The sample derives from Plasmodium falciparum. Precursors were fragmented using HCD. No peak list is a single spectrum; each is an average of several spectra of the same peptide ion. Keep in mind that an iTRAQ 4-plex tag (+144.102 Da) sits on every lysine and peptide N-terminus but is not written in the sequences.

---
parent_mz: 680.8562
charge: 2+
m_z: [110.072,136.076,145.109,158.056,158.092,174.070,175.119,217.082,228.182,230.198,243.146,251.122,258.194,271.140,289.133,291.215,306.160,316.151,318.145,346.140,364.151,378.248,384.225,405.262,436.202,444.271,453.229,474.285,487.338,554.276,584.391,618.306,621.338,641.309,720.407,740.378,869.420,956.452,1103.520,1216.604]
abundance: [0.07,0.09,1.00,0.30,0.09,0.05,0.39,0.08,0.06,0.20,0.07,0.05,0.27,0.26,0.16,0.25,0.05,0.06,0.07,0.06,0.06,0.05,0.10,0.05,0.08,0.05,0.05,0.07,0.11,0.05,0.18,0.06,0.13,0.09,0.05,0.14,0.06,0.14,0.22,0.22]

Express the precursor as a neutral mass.
1359.698 Da. Working: subtract the proton mass 1.00728 from the m/z, then multiply by 2.

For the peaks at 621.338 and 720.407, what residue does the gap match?
A gap of 99.069 fits valine (V), residue mass 99.068.

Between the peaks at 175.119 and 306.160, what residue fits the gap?
Observed 131.041, residue mass 131.040, matched to methionine (M).

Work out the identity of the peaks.
y_1 175.119, y_2 306.160, y_3 453.229, y_4 554.276, y_5 641.309, y_6 740.378, y_7 869.420, y_8 956.452, y_9 1103.520, b_1 258.194, b_2 405.262, b_4 621.338, b_5 720.407, y_1-NH3 158.092, y_2-NH3 289.133, y_3-NH3 436.202, b_3-H2O 474.285, a_1 230.198, int(SE) 217.082, int(SEV) 316.151, int(FSE-H2O) 346.140, int(FSE) 364.151, intact tag 145.109

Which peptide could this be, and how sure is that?
LFSEVSTFMR
ID confidence: very high, 99%
Runners-up: n/a